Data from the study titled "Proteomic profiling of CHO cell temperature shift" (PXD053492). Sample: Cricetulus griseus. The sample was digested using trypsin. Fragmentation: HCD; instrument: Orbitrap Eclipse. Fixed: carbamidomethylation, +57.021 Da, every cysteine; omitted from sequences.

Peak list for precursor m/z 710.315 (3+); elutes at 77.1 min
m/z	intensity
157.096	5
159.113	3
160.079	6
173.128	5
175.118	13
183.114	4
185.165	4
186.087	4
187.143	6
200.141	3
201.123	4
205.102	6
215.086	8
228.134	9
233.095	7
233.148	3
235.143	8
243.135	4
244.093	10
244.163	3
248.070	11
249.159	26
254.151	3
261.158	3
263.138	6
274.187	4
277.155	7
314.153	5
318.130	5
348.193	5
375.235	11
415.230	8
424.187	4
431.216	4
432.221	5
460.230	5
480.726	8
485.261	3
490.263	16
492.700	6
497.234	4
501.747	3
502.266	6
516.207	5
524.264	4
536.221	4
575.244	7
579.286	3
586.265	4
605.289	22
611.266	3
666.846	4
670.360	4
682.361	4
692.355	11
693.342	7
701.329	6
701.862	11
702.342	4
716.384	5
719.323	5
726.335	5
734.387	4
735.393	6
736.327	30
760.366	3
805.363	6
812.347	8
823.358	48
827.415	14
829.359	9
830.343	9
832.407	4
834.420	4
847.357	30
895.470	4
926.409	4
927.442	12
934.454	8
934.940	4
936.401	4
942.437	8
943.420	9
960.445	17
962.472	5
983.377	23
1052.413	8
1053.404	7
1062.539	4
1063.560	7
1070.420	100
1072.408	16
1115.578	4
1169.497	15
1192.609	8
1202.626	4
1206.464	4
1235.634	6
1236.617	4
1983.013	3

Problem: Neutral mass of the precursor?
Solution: 2127.923 Da, from (m/z − 1.00728) × 3.

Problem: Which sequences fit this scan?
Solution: MTVNESGQLVSCSMDDTVR (very high, 99%)

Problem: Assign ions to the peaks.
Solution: [(173.128, "int TV-CO"), (175.118, "y1"), (183.114, "int TV-H2O"), (186.087, "int GQ"), (201.123, "int TV"), (205.102, "a2"), (215.086, "b2-H2O"), (233.095, "b2"), (244.093, "int NE"), (248.070, "int SC"), (274.187, "y2"), (314.153, "b3-H2O"), (375.235, "y3"), (490.263, "y4"), (575.244, "b5"), (605.289, "y5"), (736.327, "y6"), (823.358, "y7"), (829.359, "b8-H2O"), (830.343, "b8-NH3"), (847.357, "b8"), (942.437, "b9-H2O"), (943.420, "b9-NH3"), (960.445, "b9"), (983.377, "y8"), (1052.413, "y9-H2O"), (1053.404, "y9-NH3"), (1070.420, "y9"), (1169.497, "y10")]

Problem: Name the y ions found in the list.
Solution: y1, y2, y3, y4, y5, y6, y7, y8, y9 and y10.

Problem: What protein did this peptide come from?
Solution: Solute carrier family 2, facilitated glucose transporter member 9-like protein (H671_1g3114, A0A061IHI2), residues 360 to 378; it is shared, with other genes numbering 3.